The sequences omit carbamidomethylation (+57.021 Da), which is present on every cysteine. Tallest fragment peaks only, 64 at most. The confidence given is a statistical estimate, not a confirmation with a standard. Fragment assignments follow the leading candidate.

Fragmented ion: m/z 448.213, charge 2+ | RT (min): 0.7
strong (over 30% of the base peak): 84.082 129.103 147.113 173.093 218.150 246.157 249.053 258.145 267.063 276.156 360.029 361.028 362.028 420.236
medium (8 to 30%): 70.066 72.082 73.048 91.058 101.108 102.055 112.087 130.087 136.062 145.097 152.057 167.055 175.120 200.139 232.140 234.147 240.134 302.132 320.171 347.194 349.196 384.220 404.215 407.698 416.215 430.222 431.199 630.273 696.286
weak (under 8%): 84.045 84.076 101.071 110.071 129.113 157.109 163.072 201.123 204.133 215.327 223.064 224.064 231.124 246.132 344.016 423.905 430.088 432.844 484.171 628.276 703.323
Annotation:
y1 147.113
y2 218.150
y3 347.194
y6 696.286
b2 200.139
y1-H2O 129.103
y1-NH3 130.087
y2-NH3 201.123
y7-CH4SO 703.323
a1 101.108
precursor-CH4SO(2+) 416.215
imm(E-H2O) 84.045
imm(K-NH3) 84.082
imm(E) 102.055
Possible peptides:
#1 KADSM[+15.9949]EAK [probable, 90%]
Mods: oxidation on M5
Molecular formula: C35H62N10O15S
Theoretical neutral mass: 894.4117 Da
Bond coverage: 4 of 7
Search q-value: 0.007
Observed mass: 894.411 Da
Order taken from the database: K1-A2, D3-M5

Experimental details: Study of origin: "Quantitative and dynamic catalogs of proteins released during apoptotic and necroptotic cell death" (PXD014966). The sample was taken from Homo sapiens. The sample: time: 7 h; method: label-free. Enzyme used for proteolysis: trypsin. Fragmentation was carried out by HCD.